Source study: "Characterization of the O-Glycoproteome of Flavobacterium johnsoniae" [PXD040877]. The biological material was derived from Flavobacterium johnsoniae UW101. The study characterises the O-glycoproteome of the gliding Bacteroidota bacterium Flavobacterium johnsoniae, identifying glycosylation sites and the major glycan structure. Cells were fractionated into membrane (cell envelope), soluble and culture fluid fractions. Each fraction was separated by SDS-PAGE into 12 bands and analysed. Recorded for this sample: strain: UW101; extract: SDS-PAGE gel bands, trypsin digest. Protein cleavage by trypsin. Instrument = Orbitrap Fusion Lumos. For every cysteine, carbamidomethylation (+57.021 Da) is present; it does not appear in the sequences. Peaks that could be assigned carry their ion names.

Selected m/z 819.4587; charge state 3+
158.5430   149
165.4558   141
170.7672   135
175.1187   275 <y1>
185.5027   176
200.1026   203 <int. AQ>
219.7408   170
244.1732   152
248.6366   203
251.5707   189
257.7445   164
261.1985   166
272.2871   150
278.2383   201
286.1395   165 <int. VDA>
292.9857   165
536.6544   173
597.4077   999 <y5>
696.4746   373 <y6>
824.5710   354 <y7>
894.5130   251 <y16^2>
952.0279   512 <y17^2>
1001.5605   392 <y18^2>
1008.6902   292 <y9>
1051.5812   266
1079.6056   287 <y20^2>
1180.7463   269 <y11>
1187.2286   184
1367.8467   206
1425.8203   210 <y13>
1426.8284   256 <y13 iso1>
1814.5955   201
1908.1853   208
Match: VAQGVVDAYKNMGDAIKVPIIVR (confident)
PTMs: none; Elemental formula: C110H186N30O31S; Theoretical neutral mass: 2455.3621 Da; Explained intensity: 59%; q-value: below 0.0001; Protein: Succinate--CoA ligase [ADP-forming] subunit beta (sucC, A5FHX8)